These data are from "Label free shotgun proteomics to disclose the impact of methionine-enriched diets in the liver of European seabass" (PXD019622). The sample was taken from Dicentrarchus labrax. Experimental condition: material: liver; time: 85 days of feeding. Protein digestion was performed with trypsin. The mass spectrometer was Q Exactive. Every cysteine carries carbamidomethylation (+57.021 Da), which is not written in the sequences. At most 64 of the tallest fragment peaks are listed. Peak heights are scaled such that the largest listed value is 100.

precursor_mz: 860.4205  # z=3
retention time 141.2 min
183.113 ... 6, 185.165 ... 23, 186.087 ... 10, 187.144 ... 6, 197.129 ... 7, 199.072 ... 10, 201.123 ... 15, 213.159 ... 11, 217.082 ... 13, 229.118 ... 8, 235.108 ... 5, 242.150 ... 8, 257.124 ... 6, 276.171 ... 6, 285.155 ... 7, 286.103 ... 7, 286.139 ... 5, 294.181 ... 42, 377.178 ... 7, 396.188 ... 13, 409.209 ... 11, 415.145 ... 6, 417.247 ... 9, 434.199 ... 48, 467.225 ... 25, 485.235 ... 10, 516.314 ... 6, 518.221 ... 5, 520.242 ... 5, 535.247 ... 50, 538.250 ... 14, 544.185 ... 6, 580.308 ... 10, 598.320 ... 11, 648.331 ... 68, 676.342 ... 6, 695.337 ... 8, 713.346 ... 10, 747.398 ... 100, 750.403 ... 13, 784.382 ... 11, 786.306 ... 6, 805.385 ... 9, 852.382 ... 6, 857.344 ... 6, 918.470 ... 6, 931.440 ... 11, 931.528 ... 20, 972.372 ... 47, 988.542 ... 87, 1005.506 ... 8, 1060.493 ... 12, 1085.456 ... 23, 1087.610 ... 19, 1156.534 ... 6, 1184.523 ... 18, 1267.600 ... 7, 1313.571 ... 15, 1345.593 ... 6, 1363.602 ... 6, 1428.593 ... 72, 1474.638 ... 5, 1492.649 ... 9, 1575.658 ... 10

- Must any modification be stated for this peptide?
  Negative.

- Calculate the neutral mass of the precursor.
  Neutral mass: 2578.240 Da; formula: (m/z − 1.00728) × 3.

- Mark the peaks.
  {"y_3": 377.178, "y_4": 434.199, "y_5": 535.247, "y_6": 648.331, "y_7": 747.398, "y_9": 931.528, "y_10": 988.542, "y_11": 1087.610, "b_2": 229.118, "b_3": 286.139, "b_5": 485.235, "b_6": 598.320, "b_7": 713.346, "b_8": 784.382, "b_10": 1060.493, "b_13": 1363.602, "b_14": 1492.649, "y_5-NH3": 518.221, "b_4-H2O": 396.188, "b_5-H2O": 467.225, "b_6-H2O": 580.308, "b_7-H2O": 695.337, "b_13-H2O": 1345.593, "b_14-H2O": 1474.638, "a_2": 201.123, "internal IV-CO": 185.165, "internal GQ": 186.087, "internal TD-H2O": 199.072, "internal IV": 213.159, "internal TD": 217.082, "internal GAI": 242.150, "internal GQA": 257.124, "internal VGQ": 285.155}

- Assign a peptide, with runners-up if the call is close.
  EVGQALDAFETDSEVGAIVITGSDR, probability 0.99